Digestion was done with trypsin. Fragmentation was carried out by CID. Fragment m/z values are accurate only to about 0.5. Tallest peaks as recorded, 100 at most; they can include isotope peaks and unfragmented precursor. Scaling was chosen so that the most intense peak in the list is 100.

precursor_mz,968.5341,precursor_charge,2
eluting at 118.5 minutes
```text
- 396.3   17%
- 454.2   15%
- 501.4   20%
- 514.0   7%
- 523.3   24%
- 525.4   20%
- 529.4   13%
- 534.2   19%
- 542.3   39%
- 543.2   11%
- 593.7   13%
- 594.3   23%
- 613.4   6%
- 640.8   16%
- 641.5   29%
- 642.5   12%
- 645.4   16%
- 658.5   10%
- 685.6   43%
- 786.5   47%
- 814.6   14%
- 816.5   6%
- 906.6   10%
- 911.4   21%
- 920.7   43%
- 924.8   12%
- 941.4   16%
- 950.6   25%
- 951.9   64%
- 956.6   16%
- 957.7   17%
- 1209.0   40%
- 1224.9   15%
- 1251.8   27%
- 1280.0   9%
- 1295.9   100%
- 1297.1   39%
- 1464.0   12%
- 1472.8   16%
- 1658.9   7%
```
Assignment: [Gln->pyro-Glu]-QALVM[Oxidation]VPEIGLTPQTIAR 90%
Share of listed intensity explained: 39%
Bond coverage: 5 of 17
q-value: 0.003
Neutral mass: 1935.054 Da
Marked peaks: b5-NH3+ (525.4) | b5+ (542.3) | b5+ M+1 (543.2) | a6+ (613.4) | b6+ (641.5) | b6+ M+1 (642.5) | y6+ (685.6) | y7+ (786.5) | y9+ (956.6) | b12+ (1251.8) | y12+ (1295.9)